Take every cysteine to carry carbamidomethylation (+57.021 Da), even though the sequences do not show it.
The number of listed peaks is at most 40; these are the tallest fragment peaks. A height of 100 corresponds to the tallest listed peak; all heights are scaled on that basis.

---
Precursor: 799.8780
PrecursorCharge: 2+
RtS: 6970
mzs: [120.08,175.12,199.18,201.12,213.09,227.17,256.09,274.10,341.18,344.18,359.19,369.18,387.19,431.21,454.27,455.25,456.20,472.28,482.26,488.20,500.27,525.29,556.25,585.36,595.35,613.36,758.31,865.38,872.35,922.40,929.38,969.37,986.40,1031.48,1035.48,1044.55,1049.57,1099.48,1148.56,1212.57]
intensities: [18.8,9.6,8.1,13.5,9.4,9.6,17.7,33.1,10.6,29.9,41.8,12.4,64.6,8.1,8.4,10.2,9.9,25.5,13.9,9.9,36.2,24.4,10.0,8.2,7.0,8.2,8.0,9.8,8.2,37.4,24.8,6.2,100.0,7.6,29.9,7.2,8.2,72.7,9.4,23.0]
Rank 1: GTDIILGGNSDYM(ox)AR (prob. 0.99)
Modified residues: oxidation on M13; Theoretical neutral mass: 1597.7406 Da; Precursor mass error: +0.5 ppm; Explained intensity: 78%; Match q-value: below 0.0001; Stretches of unproven order: G1-D3, S10-D11, Y12-A14
Annotation:
175.12,y_1
199.18,internal II-CO
227.17,internal II
256.09,b_3-H2O
274.10,b_3
359.19,a_4
369.18,b_4-H2O
387.19,b_4
472.28,a_5
482.26,b_5-H2O
500.27,b_5
556.25,y_4
585.36,a_6
595.35,b_6-H2O
613.36,b_6
758.31,y_6
865.38,y_8-CH4SO
872.35,y_7
922.40,y_9-CH4SO
929.38,y_8
969.37,y_9-NH3
986.40,y_9
1035.48,y_10-CH4SO
1099.48,y_10
1148.56,y_11-CH4SO
1212.57,y_11

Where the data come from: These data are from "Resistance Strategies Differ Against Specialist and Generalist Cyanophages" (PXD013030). Experimental condition: organism: Synechococcus; treatment: cyanophage infection. Digest: trypsin. For these measurements the instrument was Q Exactive and fragmentation was done by HCD.